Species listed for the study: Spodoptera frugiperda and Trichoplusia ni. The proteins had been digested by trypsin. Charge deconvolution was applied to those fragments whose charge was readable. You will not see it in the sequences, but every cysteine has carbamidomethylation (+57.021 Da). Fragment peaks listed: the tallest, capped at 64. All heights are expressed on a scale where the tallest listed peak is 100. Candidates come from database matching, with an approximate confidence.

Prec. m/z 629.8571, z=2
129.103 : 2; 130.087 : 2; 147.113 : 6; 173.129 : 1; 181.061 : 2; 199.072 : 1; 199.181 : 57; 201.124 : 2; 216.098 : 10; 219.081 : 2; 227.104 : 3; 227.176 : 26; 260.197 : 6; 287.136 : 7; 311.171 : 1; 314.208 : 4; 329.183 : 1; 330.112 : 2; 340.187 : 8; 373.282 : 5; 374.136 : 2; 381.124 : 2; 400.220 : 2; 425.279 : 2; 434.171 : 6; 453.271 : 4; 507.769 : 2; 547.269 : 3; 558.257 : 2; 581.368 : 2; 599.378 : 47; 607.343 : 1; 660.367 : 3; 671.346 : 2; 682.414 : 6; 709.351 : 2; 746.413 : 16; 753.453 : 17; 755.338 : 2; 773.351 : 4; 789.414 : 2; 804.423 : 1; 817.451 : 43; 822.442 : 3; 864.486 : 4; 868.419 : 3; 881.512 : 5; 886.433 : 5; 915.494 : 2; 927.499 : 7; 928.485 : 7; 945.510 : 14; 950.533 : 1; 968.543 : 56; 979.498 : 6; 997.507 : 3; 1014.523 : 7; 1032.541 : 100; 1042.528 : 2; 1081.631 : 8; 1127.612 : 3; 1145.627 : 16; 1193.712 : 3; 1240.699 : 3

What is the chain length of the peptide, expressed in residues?
Length: 11 residues.

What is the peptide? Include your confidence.
ILSQAM[Oxidation]PELLK
Posterior probability: 0.99
Other contenders: -

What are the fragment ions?
147.113 is y1; 260.197 is y2; 373.282 is y3; 599.378 is y5; 746.413 is y6; 817.451 is y7; 945.510 is y8; 1032.541 is y9; 1145.627 is y10; 227.176 is b2; 314.208 is b3; 886.433 is b8; 129.103 is y1-18; 130.087 is y1-17; 581.368 is y5-18; 682.414 is y6-64; 753.453 is y7-64; 400.220 is y7-18^2+; 881.512 is y8-64; 927.499 is y8-18; 928.485 is y8-17; 968.543 is y9-64; 1014.523 is y9-18; 507.769 is y9-18^2+; 1081.631 is y10-64; 1127.612 is y10-18; 822.442 is b8-64; 868.419 is b8-18; 199.181 is a2; 173.129 is internal-LS-28; 201.124 is internal-LS; 216.098 is internal-SQ; 219.081 is internal-AM[Oxidation]; 227.104 is internal-PE; 287.136 is internal-SQA; 311.171 is internal-LSQ-18; 329.183 is internal-LSQ; 340.187 is internal-PEL; 374.136 is internal-M[Oxidation]PE; 434.171 is internal-SQAM[Oxidation]; 453.271 is internal-PELL

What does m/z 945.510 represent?
Peak at m/z 945.510, assigned y8: the last 8 residues (QAMPELLK), charge 1+.

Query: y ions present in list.
y1, y2, y3, y5, y6, y7, y8, y9 and y10.

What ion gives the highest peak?
You are looking at y9 at m/z 1032.541, which corresponds to the last 9 residues (SQAMPELLK), charge 1+.